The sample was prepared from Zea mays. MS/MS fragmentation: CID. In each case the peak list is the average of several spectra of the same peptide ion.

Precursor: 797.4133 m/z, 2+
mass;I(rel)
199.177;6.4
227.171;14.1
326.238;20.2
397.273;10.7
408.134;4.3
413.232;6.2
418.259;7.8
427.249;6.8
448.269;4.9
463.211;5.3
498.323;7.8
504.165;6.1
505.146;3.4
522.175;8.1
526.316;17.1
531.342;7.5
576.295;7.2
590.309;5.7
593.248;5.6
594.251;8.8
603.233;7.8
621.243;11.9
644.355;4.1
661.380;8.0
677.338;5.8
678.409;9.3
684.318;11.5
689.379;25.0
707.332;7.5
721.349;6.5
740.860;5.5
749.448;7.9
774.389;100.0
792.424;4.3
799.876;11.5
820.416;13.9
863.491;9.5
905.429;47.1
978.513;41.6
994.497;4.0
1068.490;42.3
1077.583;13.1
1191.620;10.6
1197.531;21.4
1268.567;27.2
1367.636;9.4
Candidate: LLVAEYMPNDTLSK
Conf.: 99%
Competing matches: none
Formula: C71H116N16O23S
Calculated mass: 1592.8120 Da
Stretches of unproven order: N9-D10, T11-K14
Annotation:
448.269	y4
677.338	y6 +ND
774.389	y7 +P
905.429	y8 +M
1068.490	y9 +Y
1197.531	y10 +E
1268.567	y11 +A
1367.636	y12 +V
684.318	y12++
740.860	y13++ +L
227.171	b2 +LL
326.238	b3 +V
397.273	b4 +A
526.316	b5 +E
689.379	b6 +Y
820.416	b7 +M
199.177	a2
498.323	a5
661.380	a6
792.424	a7
413.232	internal-LVAE
463.211	internal-VAEY